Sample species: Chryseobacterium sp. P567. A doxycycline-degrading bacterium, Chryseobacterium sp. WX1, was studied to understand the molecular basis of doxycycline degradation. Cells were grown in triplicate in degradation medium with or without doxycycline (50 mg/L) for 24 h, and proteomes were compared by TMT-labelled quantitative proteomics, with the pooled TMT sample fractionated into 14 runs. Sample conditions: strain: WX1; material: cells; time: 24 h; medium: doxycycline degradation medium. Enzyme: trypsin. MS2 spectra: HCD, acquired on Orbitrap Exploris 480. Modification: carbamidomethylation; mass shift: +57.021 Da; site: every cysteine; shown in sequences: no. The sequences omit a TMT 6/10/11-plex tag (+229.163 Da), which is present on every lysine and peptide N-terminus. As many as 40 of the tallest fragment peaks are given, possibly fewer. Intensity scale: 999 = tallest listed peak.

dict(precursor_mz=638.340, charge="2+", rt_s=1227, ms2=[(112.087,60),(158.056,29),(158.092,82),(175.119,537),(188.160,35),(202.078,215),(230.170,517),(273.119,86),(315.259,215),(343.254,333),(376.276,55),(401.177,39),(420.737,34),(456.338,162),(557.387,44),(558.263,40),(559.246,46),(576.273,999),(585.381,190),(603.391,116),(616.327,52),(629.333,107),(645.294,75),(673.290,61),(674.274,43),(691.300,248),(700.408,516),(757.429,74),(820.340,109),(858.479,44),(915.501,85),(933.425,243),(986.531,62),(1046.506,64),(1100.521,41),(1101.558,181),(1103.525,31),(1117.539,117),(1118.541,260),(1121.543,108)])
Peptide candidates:
1) ILEN[+0.9840]GTGADR	tentative, 50%
2) IIEN[+0.9840]GTGADR	tentative, 50%
The sequence fits with Ile and with Leu.
Neutral mass: 1274.665 Da
Explained peaks (top candidate): immonium R-NH3 = 112.087, y(1)-NH3 = 158.092, y(1) = 175.119, intact tag = 230.170, y(2)-NH3 = 273.119, a(1) = 315.259, b(1) = 343.254, y(4)-NH3 = 401.177, b(2) = 456.338, a(3) = 557.387, y(6)-H2O = 558.263, y(6)-NH3 = 559.246, y(6) = 576.273, b(3) = 585.381, precursor-H2O++ = 629.333, y(7)-H2O = 673.290, y(7)-NH3 = 674.274, y(7) = 691.300, b(4) = 700.408, b(5) = 757.429, y(8) = 820.340, b(6) = 858.479, b(7) = 915.501, y(9) = 933.425, b(8) = 986.531, b(9) = 1101.558